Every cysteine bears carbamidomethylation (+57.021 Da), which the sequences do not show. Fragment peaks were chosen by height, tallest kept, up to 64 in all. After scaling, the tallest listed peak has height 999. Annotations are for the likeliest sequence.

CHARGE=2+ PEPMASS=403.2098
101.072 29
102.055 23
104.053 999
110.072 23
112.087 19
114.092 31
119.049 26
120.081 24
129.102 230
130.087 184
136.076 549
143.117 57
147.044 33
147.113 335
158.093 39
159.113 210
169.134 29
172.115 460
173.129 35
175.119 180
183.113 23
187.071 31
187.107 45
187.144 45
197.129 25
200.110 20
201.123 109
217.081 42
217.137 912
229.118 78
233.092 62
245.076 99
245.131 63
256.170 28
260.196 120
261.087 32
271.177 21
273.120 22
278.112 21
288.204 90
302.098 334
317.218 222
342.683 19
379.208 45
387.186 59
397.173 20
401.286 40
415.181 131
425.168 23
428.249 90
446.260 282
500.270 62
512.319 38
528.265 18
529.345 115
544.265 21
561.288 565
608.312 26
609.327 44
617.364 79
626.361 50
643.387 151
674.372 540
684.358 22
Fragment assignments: 102.055 immonium E | 104.053 immonium M | 129.102 y1-H2O | 130.087 y1-NH3 | 147.113 y1 | 187.071 internal EG | 201.123 internal LD-CO | 217.081 internal DE-CO | 217.137 a2 | 229.118 internal LD | 245.076 internal DE | 245.131 b2 | 260.196 y2 | 302.098 internal DEG | 317.218 y3 | 415.181 internal LDEG | 428.249 y4-H2O | 446.260 y4 | 544.265 y5-NH3 | 561.288 y5 | 674.372 y6
Candidates:
- MLDEGLK: 99%
Elemental formula: C34H60N8O12S
Calculated monoisotopic mass: 804.4051 Da
Error: -0.1 ppm
Matched intensity: 64%
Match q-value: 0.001
Neutral mass: 804.405 Da
Termini: one end was not made by the enzyme
Residues whose order the peaks leave open: none

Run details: Protease used: trypsin. Which instrument and fragmentation? Q Exactive HF and HCD.